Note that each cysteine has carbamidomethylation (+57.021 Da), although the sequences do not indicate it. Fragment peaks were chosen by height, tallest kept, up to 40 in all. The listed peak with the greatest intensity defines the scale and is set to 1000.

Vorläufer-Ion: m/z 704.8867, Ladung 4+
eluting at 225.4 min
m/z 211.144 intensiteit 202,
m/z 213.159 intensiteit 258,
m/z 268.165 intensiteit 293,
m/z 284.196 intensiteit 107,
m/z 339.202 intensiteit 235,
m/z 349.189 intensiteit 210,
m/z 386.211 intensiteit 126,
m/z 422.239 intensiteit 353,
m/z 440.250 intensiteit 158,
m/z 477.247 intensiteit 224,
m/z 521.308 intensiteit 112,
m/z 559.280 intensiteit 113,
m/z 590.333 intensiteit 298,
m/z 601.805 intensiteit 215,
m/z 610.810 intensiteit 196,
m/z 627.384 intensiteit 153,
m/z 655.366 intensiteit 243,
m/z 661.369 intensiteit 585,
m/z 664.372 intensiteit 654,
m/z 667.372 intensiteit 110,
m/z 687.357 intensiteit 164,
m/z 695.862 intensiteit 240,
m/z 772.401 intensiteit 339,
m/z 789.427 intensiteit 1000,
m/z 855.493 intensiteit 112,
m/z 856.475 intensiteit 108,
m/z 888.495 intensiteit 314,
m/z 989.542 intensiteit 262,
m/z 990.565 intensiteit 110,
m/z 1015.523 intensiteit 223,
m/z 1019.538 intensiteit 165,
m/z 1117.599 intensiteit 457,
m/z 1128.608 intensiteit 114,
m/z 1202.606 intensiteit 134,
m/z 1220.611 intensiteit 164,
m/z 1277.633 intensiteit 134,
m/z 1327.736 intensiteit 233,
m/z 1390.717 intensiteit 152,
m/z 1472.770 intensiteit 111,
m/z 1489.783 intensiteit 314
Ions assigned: 349.189 (y3); 477.247 (y4); 590.333 (y5); 661.369 (y6); 789.427 (y7); 888.495 (y8); 989.542 (y9); 1117.599 (y11); 1327.736 (y13); 664.372 (y13++); 213.159 (b2); 856.475 (b8); 1019.538 (b9); 1220.611 (b11); 610.810 (b11++); 1390.717 (b13); 695.862 (b13++); 1489.783 (b14); 772.401 (y7-NH3); 655.366 (y13-H2O++); 1202.606 (b11-H2O); 601.805 (b11-H2O++); 1472.770 (b14-NH3); 211.144 (int PI); 268.165 (int PIG); 339.202 (int PIGA); 440.250 (int PIGAT)
Candidate: VLN(+0.98)GLKETYNSLGVPIGATVQAIQAMK (90%)
PTMs: deamidation on N3
Molecular formula: C125H210N32O39S
Calculated monoisotopic mass: 2815.5154 Da
Mass error: +0.8 ppm
Bonds covered: 14 of 26
Measured neutral mass: 2815.518 Da
Order not shown by the fragments: V1-L2, N3-T8, N10-S11, L12-G13, P15-I16, G17-A18, A25-K27

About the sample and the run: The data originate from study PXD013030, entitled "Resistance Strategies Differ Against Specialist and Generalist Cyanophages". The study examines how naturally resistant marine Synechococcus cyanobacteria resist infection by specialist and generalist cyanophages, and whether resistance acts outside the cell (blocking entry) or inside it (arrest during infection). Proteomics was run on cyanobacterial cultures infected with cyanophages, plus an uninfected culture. Recorded for this sample: organism: Synechococcus; treatment: uninfected. enzyme=trypsin. Spectra were acquired by HCD fragmentation; the instrument was Q Exactive.